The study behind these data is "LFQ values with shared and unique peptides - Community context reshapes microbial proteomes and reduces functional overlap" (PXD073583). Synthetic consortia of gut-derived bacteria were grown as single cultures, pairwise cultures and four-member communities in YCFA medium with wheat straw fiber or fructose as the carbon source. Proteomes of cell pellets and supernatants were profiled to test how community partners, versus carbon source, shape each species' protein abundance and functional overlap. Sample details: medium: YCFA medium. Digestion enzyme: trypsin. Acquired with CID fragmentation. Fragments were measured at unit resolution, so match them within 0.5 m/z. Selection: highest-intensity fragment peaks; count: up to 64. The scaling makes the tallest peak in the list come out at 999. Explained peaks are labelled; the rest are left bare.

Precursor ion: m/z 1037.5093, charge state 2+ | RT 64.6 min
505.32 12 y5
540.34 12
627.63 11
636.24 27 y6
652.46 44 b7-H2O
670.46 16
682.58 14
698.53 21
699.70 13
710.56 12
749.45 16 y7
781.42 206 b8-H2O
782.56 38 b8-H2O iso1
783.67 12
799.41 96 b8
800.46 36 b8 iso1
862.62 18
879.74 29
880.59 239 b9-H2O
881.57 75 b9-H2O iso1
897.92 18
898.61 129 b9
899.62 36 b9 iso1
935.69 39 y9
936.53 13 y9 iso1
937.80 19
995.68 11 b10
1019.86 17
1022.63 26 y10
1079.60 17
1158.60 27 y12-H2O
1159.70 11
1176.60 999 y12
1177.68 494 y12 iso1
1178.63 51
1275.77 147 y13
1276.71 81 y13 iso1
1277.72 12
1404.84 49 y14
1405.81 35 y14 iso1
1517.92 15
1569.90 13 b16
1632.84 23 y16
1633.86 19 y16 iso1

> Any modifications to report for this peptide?
The answer is no.

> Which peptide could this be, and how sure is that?
TVAAVDLEVPGSGELMGGSER 99%

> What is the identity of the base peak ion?
Ion: y12. m/z: 1176.60. Corresponds to the last 12 residues (PGSGELMGGSER), charge 1+.

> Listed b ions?
b8, b9, b10 and b16.

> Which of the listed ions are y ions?
y5, y6, y7, y9, y10, y12, y13, y14 and y16.

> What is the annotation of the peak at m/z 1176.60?
The ion y12 accounts for m/z 1176.60: the last 12 residues (PGSGELMGGSER), charge 1+.